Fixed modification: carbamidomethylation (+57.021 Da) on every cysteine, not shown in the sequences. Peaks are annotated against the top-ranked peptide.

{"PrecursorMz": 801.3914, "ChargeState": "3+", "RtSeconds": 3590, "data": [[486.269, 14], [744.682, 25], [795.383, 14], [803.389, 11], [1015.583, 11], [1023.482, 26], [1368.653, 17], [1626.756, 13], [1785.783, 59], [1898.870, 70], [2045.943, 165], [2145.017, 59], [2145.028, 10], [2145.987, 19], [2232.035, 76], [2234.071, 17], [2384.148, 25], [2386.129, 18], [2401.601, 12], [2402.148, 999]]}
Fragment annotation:
- 1368.653: y13
- 1785.783: y16 +CEQ
- 1898.870: y17 +L
- 2045.943: y18 +F
- 1023.482: y18^2+
- 2145.017: y19 +V
- 2232.035: y20 +S
- 744.682: y20^3+
- 486.269: b5-18
- 795.383: prec-18^3+
- 2402.148: prec
Match: GLSVFLCEQHDLAQHTSSASSK, very likely, 90%
Formula: C101H160N30O36S
Monoisotopic mass: 2401.1332 Da
Mass error: +8.0 ppm
Cleavages seen: 6 of 21
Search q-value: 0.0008
Precursor neutral mass: 2401.152 Da
Order not shown by the fragments: G1-L2, C7-Q9, H10-K22

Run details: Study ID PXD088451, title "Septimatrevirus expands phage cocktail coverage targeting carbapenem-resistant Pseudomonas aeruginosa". Protein cleavage by trypsin. MS used: timsTOF HT.